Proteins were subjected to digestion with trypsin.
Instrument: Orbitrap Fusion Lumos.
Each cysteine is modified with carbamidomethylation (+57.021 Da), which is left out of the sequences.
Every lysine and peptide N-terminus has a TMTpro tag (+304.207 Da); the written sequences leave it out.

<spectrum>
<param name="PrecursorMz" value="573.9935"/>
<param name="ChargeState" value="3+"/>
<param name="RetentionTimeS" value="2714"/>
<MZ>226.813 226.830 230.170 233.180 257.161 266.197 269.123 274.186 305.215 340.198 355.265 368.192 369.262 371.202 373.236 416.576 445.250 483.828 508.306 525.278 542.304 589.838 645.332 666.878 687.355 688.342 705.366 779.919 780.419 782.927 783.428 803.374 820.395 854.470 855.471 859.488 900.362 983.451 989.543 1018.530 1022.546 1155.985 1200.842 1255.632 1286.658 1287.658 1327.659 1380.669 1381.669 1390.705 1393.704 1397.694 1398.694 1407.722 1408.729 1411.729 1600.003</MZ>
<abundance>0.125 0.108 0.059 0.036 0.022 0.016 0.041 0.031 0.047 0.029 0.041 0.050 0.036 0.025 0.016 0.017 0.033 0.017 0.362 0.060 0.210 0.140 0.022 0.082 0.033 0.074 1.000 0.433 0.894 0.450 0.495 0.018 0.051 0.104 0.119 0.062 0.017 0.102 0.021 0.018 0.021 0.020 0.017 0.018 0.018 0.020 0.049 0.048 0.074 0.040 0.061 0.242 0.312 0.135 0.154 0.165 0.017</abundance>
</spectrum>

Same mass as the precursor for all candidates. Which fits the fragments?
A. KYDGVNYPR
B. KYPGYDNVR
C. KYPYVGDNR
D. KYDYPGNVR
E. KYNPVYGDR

D.

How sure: firm
Ion assignments: {"705.366": "y6", "508.306": "b3²⁺", "542.304": "y5", "589.838": "b4²⁺", "983.451": "y8", "666.878": "b6²⁺", "688.342": "y6-NH3", "525.278": "y5-NH3", "820.395": "y7", "368.192": "internal PGNV", "305.215": "intact tag", "269.123": "internal PGN", "369.262": "b1²⁺", "445.250": "y4", "274.186": "y2", "371.202": "y3-NH3", "257.161": "y2-NH3", "803.374": "y7-NH3"}